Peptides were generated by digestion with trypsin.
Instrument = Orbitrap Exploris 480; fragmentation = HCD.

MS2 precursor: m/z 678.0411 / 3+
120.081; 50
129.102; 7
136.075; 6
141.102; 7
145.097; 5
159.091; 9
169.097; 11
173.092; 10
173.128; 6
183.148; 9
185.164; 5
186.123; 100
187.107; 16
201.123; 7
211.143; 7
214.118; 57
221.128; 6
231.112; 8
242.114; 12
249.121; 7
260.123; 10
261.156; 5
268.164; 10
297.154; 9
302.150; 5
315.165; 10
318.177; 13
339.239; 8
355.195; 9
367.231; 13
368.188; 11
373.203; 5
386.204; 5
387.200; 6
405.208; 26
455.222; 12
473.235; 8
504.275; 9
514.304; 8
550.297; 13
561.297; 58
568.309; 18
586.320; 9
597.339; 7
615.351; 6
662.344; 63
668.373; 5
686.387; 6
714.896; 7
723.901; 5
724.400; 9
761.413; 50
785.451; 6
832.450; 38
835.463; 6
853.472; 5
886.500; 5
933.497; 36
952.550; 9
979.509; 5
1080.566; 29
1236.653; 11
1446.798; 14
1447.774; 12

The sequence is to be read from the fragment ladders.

In neutral form, the 3+ precursor at m/z 678.0411 has a mass of 2031.101 Da.

We read the y series from the C-terminus, starting from water plus a proton (19.018):
y? 261.156: +242.138 = a gap that fits E + L/I, or K + N (order open)
y? 318.177: +57.021 = G
y? 405.208: +87.031 = S
y? 504.275: +99.067 = V
y? 561.297: +57.022 = G
y? 662.344: +101.047 = T
y? 761.413: +99.069 = V
y? 832.450: +71.037 = A
y? 933.497: +101.047 = T
y? 1080.566: +147.069 = F
y? 1236.653: +156.087 = a gap that fits R, or G + V (order open)
y? 1446.798: +210.145 = a gap that fits L/I + P (order open)
MH+ exceeds the last y ion by 585.31, corresponding to residues not identified by this step

Reading from the N-terminal end, the b series starts at a proton (1.007):
b2 214.118: +213.111 = a gap that fits G + R, or N + V (order open)
b3 315.165: +101.047 = T
b4 386.204: +71.039 = A
b5 473.235: +87.031 = S
b6 586.320: +113.085 = L/I
b? 853.472: +267.152 = residues not identified by this step
b? 952.550: +99.078 = V

From b 853.472, y 1236.653 and the neutral mass: 57.01 = G

The steps fix [213.111 Da]TASL[210.145 Da]GVFTAVTGVSG[242.138 Da], where a mass stands for residues that they leave open. Read L as L or I.

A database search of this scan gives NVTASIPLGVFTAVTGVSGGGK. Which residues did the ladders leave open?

213.111: NV, 213.111 by calculation
210.145: PL, 210.137 by calculation
242.138: GGK, 242.138 by calculation
The peptide's calculated mass is 2031.100 Da.

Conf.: secure
Annotated peaks:
  261.16 y3
  318.18 y4
  405.21 y5
  504.28 y6
  561.30 y7
  662.34 y8
  761.41 y9
  832.45 y10
  933.50 y11
  1080.57 y12
  1236.65 y14
  1446.80 y16
  723.90 y16^2
  214.12 b2
  315.17 b3
  386.20 b4
  473.24 b5
  586.32 b6
  853.47 b9
  952.55 b10
  129.10 y1-H2O
  187.11 y2-NH3
  387.20 y5-H2O
  714.90 y16-H2O^2
  297.15 b3-H2O
  368.19 b4-H2O
  455.22 b5-H2O
  568.31 b6-H2O
  835.46 b9-H2O
  186.12 a2
  145.10 int TA-CO
  173.09 int TA
  173.13 int VT-CO
  183.15 int IP-CO
  201.12 int VT
  211.14 int IP
  221.13 int FT-CO
  231.11 int FT-H2O
  242.11 int TAS-H2O
  249.12 int FT
  260.12 int TAS
  268.16 int PLG
  367.23 int PLGV
  514.30 int PLGVF
  615.35 int PLGVFT
  120.08 imm(F)
  724.40 y16^2 M+1